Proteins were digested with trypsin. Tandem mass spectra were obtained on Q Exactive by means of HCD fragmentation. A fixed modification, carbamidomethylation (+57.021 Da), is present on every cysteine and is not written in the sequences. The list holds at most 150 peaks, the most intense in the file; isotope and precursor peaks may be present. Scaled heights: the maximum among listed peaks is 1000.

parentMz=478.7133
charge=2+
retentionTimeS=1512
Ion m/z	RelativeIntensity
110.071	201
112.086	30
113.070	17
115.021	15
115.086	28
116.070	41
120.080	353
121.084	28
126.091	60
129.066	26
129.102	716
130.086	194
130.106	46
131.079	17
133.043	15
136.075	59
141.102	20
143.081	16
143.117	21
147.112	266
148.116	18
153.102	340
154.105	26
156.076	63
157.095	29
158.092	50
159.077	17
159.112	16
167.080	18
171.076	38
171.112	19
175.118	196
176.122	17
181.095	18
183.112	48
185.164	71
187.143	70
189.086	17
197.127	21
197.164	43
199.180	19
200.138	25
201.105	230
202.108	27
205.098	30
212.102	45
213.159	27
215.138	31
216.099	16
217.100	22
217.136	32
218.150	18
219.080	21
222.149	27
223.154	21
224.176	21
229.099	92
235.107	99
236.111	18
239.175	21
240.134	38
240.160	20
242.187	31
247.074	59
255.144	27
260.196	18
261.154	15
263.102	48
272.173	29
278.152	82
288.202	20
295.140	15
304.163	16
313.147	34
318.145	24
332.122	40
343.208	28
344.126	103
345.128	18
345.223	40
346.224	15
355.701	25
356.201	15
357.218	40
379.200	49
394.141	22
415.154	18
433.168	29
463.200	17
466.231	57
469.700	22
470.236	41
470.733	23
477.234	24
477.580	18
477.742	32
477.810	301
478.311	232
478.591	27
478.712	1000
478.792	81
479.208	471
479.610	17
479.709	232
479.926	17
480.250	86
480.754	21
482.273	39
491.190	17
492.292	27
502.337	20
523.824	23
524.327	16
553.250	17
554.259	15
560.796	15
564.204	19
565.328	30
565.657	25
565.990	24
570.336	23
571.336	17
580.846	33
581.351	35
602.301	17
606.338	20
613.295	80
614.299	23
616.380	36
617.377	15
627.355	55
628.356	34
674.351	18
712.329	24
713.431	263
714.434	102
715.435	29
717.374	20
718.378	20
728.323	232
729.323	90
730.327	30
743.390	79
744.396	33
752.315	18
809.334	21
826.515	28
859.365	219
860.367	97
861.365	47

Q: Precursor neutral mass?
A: In daltons, 955.412, from (m/z − 1.00728) × 2.

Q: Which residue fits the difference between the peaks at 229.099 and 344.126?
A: The two peaks differ by 115.027; this matches aspartate (D), residue mass 115.027.

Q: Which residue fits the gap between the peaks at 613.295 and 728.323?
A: gap=115.028; residue=aspartate (D); residue mass=115.027

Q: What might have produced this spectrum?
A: PMDFSTMK
Posterior probability: 99%

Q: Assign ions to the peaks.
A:
- Imm-F, 120.080
- Imm-F iso1, 121.084
- y1-H2O, 129.102
- y1-NH3, 130.086
- y1-H2O iso1, 130.106
- y1, 147.112
- y1 iso1, 148.116
- a2, 201.105
- a2 iso1, 202.108
- b2, 229.099
- y2, 278.152
- b3, 344.126
- b3 iso1, 345.128
- y3, 379.200
- int(MDF), 394.141
- a4, 463.200
- y4, 466.231
- p 2+, 478.712
- b4, 491.190
- y5, 613.295
- y5 iso1, 614.299
- y6, 728.323
- y6 iso1, 729.323
- y6 iso2, 730.327
- y7, 859.365
- y7 iso1, 860.367
- y7 iso2, 861.365

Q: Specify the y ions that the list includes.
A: y1, y2, y3, y4, y5, y6 and y7.

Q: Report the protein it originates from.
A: Bromodomain-containing protein 7 (BRD7, Q9NPI1), residues 175 to 182.

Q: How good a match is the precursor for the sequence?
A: m/z calculated: 478.7144. Resulting error: -2.4 ppm.

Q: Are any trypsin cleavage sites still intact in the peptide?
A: No, none.